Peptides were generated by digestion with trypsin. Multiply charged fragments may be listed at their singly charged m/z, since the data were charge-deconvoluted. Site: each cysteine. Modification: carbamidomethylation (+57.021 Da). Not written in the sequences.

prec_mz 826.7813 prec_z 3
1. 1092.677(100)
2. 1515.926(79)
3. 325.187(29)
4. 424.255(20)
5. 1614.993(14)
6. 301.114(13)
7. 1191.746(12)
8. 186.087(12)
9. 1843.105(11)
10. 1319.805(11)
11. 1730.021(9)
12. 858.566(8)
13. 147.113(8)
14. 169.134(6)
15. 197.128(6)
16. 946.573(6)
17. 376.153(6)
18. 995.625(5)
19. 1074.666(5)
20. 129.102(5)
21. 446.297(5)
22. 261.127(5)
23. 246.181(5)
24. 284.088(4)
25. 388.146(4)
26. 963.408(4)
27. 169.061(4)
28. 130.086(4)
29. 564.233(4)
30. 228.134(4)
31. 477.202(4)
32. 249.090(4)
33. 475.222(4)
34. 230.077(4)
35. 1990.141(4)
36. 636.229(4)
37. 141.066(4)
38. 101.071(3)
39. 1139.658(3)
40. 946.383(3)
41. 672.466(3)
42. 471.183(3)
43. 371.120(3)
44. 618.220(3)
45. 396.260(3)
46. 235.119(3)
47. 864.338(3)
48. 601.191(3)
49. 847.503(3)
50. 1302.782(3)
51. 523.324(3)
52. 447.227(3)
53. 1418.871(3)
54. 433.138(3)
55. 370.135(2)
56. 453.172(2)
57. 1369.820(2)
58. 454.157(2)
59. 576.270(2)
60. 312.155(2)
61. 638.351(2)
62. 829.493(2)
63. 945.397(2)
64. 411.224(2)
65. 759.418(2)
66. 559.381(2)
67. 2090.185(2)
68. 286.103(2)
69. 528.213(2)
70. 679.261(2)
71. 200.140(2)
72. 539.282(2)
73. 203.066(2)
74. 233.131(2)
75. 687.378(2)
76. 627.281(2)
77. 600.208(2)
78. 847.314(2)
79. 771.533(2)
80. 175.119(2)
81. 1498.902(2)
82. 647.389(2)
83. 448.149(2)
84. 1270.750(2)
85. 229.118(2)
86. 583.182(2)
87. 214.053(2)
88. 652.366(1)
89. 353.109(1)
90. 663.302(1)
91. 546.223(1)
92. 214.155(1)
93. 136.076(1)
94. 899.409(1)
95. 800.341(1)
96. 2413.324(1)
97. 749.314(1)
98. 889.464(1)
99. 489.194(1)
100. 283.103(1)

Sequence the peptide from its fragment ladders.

For the precursor at m/z 826.7813 in charge state 3+, the neutral mass is 2477.322 Da.

y ladder from the C-terminus, baseline water + proton = 19.018:
y1 147.113: +128.095 = K
y2 246.181: +99.068 = V
y4 446.297: +200.116 = tentatively L/I + S, or T + V, order unknown
y5 559.381: +113.084 = L/I
y6 672.466: +113.085 = L/I
y7 771.533: +99.067 = V
y8 858.566: +87.033 = S
y9 995.625: +137.059 = H
y10 1092.677: +97.052 = P
y11 1191.746: +99.069 = V
y12 1319.805: +128.059 = Q
y13 1418.871: +99.066 = V
y14 1515.926: +97.055 = P
y15 1614.993: +99.067 = V
y16 1730.021: +115.028 = D
y17 1843.105: +113.084 = L/I
y18 1990.141: +147.036 = M(+15.99)
MH+ minus the last y ion: 488.19 = an open gap

Reading from the N-terminal end, the b series starts at a proton (1.007):
b2 186.087: +185.080 = tentatively A + N, or G + Q, order unknown
b3 301.114: +115.027 = D
b4 388.146: +87.032 = S
b5 489.194: +101.048 = T
b6 636.229: +147.035 = M(+15.99)
b7 749.314: +113.085 = L/I
b8 864.338: +115.024 = D
b9 963.408: +99.070 = V

Combined: [185.080]DSTM(ox)LDVPVQVPHSVLL[200.116]VK. These steps give only the mass of each gap. Leu and Ile weigh the same, so both are written L.

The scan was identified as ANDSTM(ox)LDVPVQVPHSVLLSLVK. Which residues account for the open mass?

The gap of 185.080 is AN, calculated 185.080.
The gap of 200.116 is SL, calculated 200.116.
The whole peptide comes to 2477.320 Da, against 2477.322 measured.

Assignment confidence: 99%
Interpreted peaks: 147.113 = y1, 246.181 = y2, 446.297 = y4, 559.381 = y5, 672.466 = y6, 771.533 = y7, 858.566 = y8, 995.625 = y9, 1092.677 = y10, 1191.746 = y11, 1319.805 = y12, 1418.871 = y13, 1515.926 = y14, 1614.993 = y15, 1730.021 = y16, 1843.105 = y17, 1990.141 = y18, 186.087 = b2, 301.114 = b3, 388.146 = b4, 489.194 = b5, 636.229 = b6, 749.314 = b7, 864.338 = b8, 963.408 = b9, 129.102 = y1-H2O, 130.086 = y1-NH3, 1074.666 = y10-H2O, 1302.782 = y12-NH3, 1498.902 = y14-NH3, 169.061 = b2-NH3, 283.103 = b3-H2O, 284.088 = b3-NH3, 370.135 = b4-H2O, 371.120 = b4-NH3, 471.183 = b5-H2O, 618.220 = b6-H2O, 800.341 = b8-CH4SO, 847.314 = b8-NH3, 899.409 = b9-CH4SO, 945.397 = b9-H2O, 946.383 = b9-NH3, 169.134 = int. VP-CO, 197.128 = int. VP, 200.140 = int. VQ-CO, 203.066 = int. DS, 228.134 = int. VQ, 229.118 = int. LD, 230.077 = int. ND, 233.131 = int. M(ox)L-CO, 235.119 = int. PH, 249.090 = int. TM(ox), 261.127 = int. M(ox)L, 312.155 = int. DVP, 325.187 = int. PVQ, 376.153 = int. M(ox)LD, 411.224 = int. DVPV, 424.255 = int. VPVQ, 475.222 = int. M(ox)LDV, 477.202 = int. TM(ox)LD, 647.389 = int. PHSVLL, 101.071 = imm. Q